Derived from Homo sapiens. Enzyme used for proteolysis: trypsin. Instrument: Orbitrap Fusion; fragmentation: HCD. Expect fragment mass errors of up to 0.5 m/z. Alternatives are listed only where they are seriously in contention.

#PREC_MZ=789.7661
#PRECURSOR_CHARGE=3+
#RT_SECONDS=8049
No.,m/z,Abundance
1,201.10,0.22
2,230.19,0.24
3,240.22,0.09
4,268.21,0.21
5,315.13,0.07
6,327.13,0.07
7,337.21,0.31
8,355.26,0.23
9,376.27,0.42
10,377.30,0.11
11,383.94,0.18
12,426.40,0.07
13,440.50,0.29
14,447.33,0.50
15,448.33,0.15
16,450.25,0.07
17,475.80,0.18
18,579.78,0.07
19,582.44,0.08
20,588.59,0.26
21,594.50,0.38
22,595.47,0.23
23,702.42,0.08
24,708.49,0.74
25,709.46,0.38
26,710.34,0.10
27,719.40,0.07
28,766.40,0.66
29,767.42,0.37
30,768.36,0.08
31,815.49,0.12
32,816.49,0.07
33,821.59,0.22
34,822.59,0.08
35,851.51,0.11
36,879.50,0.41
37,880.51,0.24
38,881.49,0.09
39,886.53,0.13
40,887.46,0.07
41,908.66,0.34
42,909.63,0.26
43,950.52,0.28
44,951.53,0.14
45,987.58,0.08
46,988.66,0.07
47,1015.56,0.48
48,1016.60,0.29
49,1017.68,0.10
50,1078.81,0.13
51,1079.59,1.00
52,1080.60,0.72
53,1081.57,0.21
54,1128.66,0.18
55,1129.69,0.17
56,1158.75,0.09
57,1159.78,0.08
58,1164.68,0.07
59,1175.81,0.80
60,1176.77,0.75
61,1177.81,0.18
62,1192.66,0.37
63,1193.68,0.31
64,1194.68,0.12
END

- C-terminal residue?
  Lysine (K)

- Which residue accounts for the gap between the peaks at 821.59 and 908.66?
  The observed gap, 87.07, agrees with the residue mass of serine (S), 87.03.

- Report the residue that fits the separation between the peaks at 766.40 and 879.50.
  The interval measures 113.10 and matches leucine or isoleucine (L/I), residue mass 113.08.

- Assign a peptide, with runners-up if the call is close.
  [TMT6plex]-SMM[Oxidation]GGGLAEIPGLSINFAK[TMT6plex], probability 0.90 or [TMT6plex]-SM[Oxidation]MGGGLAEIPGLSINFAK[TMT6plex], probability 0.05

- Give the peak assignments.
  b9 = 1079.59 | y9 = 1175.81 | y9 isotope = 1176.77 | y4 = 708.49 | b9 isotope = 1080.60 | b6 = 766.40 | y2 = 447.33 | y1 = 376.27 | b7 = 879.50 | y3 = 594.50 | b10 = 1192.66 | b6 isotope = 767.42 | y6 = 908.66 | b10 isotope = 1193.68 | b7(2+) = 440.50 | b8 = 950.52 | y9(2+) = 588.59 | b7 isotope = 880.51 | y5 = 821.59 | b6(2+) = 383.94 | b8(2+) = 475.80 | b8 isotope = 951.53 | y8 = 1078.81 | a7 = 851.51 | y1 isotope = 377.30 | y9-NH3 = 1158.75 | y5 isotope = 822.59 | y9-NH3 isotope = 1159.78 | b18-H2O(2+) = 987.58 | a10 = 1164.68